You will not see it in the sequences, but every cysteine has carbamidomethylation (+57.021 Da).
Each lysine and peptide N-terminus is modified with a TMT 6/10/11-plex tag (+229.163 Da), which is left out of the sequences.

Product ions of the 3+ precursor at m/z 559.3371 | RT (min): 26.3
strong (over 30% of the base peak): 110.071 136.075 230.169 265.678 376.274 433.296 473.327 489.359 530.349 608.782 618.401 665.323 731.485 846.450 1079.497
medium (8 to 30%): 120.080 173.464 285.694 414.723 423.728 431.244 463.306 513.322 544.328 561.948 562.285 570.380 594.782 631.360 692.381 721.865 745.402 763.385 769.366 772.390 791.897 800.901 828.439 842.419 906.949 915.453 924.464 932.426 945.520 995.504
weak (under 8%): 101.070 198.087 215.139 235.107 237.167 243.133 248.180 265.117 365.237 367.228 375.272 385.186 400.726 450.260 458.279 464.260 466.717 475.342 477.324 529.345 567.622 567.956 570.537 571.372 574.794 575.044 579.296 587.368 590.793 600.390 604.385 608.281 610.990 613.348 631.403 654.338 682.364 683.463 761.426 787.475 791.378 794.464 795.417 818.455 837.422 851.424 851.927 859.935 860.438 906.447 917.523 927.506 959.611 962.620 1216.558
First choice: SNLSNTVLELK (high, 99%)
Chemical formula: C68[13C]8H132N16[15N]2O23
Share of listed intensity explained: 30%
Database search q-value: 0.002
Order not fixed by the main ion series: S1-N2
Fragment annotation: 230.169: intact tag; 376.274: y1; 431.244: b2; 489.359: y2; 544.328: b3; 600.390: y3-H2O; 613.348: b4-H2O; 618.401: y3; 631.360: b4; 731.485: y4; 745.402: b5; 818.455: a6; 828.439: b6-H2O; 846.450: b6; 917.523: a7; 927.506: b7-H2O; 945.520: b7

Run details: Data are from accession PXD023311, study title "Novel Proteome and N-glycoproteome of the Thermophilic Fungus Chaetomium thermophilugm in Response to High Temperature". Sample organism: Thermochaetoides thermophila. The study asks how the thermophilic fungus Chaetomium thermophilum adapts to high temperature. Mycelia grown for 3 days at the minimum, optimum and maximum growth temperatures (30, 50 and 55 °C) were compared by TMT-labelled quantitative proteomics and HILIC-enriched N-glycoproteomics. Conditions of this sample: strain: CGMCC 3.17990; material: mycelium; medium: CCM medium; time: 3 days growth; temperature: 30, 50 and 55 °C mixed in one TMT set; fraction: 12. The protein sample was treated with trypsin for digestion. Which instrument and fragmentation? Q Exactive Plus and HCD.